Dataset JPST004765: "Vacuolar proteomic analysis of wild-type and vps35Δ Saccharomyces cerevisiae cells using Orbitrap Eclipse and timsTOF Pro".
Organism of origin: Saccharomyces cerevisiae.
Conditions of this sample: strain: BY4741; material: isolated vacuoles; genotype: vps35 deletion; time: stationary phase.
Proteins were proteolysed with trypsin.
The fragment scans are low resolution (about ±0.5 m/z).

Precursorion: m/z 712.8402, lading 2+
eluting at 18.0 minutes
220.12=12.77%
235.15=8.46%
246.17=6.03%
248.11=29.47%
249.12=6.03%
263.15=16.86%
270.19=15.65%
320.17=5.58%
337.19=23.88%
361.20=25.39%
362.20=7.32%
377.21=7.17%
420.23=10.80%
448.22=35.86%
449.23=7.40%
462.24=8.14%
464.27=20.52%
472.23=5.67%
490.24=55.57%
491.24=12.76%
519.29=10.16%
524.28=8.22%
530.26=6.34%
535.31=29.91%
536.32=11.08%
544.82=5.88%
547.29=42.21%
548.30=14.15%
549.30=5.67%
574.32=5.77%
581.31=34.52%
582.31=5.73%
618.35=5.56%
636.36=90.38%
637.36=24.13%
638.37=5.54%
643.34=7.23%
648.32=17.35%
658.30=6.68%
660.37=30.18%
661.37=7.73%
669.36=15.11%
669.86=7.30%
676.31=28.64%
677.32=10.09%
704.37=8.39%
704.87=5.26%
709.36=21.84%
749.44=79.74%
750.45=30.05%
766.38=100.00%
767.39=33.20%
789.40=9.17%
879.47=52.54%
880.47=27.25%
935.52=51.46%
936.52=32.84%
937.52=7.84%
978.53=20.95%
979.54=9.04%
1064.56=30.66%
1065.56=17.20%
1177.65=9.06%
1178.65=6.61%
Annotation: 377.21 -> y3 +TEK, 464.27 -> y4 +S, 535.31 -> y5 +A, 636.36 -> y6 +T, 749.44 -> y7 +L, 935.52 -> y8 +W, 1064.56 -> y9 +E, 1177.65 -> y10 +L, 669.36 -> y11²⁺ +C[Carbamidomethyl], 248.11 -> b2 +SC[Carbamidomethyl], 361.20 -> b3 +L, 490.24 -> b4 +E, 676.31 -> b5 +W, 789.40 -> b6 +L, 618.35 -> y6-H2O, 472.23 -> b4-H2O, 658.30 -> b5-H2O, 220.12 -> a2, 462.24 -> a4, 648.32 -> a5, 362.20 -> b3+i, 491.24 -> b4+i, 536.32 -> y5+i, 637.36 -> y6+i, 677.32 -> b5+i, 750.45 -> y7+i, 936.52 -> y8+i, 1065.56 -> y9+i, 1178.65 -> y10+i
Possible peptides: {"SC[Carbamidomethyl]LEWLTASTEK": "secure"}
Mods: carbamidomethylation on C2
Calculated monoisotopic mass: 1423.6653 Da
Precursor error: +0.4 ppm
Order not fixed by the main ion series: T10-K12